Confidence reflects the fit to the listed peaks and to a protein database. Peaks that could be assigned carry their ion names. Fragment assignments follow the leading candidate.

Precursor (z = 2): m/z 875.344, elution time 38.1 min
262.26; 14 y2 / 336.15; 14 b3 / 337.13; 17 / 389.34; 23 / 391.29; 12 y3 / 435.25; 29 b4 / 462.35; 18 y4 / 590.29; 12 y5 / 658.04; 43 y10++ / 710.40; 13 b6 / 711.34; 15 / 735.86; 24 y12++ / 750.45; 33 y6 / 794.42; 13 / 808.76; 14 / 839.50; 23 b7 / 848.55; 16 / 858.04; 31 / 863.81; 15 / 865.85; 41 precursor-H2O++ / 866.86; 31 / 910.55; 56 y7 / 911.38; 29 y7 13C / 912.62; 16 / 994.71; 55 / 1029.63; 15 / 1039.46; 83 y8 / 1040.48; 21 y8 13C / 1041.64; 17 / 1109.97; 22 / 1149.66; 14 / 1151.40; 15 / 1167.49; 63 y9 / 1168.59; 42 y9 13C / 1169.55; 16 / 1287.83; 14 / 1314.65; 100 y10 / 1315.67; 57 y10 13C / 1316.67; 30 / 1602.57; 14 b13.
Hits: {"YN[Deamidated]GVFQEC[Carbamidomethyl]C[Carbamidomethyl]QAEDK isolated at M+1": 0.90}
Formula: C72H105N19O28S2
Backbone bonds with an ion: 12 of 13
Protein match: Albumin (ALB, P02769)
Protein positions: 184-197
Residues the ladder does not order: Y1-N2

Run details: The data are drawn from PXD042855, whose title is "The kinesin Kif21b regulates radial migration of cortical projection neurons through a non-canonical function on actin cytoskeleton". The sample was taken from Mus musculus. The sample: material: brain cortex; time: embryonic day 18. The protein sample was treated with trypsin for digestion. Fragmentation: CID; instrument: Orbitrap Exploris 480. The fragment scans are low resolution (about ±0.5 m/z).